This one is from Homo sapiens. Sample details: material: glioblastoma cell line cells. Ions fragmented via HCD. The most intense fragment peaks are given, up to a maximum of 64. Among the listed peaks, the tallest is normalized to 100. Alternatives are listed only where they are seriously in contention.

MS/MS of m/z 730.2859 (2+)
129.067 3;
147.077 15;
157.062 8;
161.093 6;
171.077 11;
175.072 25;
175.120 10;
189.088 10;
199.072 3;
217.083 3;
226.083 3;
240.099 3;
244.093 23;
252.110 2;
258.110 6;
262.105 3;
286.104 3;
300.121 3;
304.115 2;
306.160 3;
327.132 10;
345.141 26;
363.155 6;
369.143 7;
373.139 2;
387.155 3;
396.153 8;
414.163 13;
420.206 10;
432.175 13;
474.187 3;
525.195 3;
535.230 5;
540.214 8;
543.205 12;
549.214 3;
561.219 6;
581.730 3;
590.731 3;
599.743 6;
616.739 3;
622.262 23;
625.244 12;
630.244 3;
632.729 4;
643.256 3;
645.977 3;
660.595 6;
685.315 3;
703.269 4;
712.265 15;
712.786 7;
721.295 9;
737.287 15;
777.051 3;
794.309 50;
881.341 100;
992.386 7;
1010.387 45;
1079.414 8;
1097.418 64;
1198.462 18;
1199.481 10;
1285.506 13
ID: SSSTSESGDSDNMR
Confidence: 99%
PTMs: none; Monoisotopic mass: 1458.5529 Da; Mass error: +3.0 ppm; Species: Homo sapiens; Measured neutral mass: 1458.557 Da
Matched peaks:
175.120  y1+
306.160  y2+
420.206  y3+
535.230  y4+
622.262  y5+
737.287  y6+
794.309  y7+
881.341  y8+
1010.387  y9+
1097.418  y10+
549.214  y10++
1198.462  y11+
599.743  y11++
1285.506  y12+
643.256  y12++
175.072  b2+
262.105  b3+
363.155  b4+
992.386  y9-H2O+
1079.414  y10-H2O+
540.214  y10-H2O++
590.731  y11-H2O++
157.062  b2-H2O+
244.093  b3-H2O+
345.141  b4-H2O+
432.175  b5-H2O+
561.219  b6-H2O+
147.077  a2+
161.093  ST-CO internal
171.077  ST-H2O internal
189.088  ST internal
199.072  SE-H2O internal
217.083  SE internal
286.104  SES-H2O internal
304.115  SES internal